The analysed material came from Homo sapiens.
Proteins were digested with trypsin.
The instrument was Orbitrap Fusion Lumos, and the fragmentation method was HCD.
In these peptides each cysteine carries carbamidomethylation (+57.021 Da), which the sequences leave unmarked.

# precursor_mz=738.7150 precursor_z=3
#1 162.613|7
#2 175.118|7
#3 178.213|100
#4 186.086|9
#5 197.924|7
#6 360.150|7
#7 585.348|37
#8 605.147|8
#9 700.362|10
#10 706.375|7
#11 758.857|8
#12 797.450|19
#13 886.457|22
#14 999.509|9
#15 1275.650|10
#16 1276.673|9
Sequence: ANPTQLNTVEFLWDPAK[GG]R (90%)
Elemental formula: C99H152N28O30 | Cleavages seen: 6 of 17 | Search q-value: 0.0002 | Taxon: Homo sapiens | Observed mass: 2213.123 Da | Residues whose order the peaks leave open: A1-N2, P3-V9, E10-L12, P15-K17
What each peak is: 585.348 [y4] | 886.457 [y6] | 1275.650 [y9] | 700.362 [y5] | 186.086 [b2] | 175.118 [y1]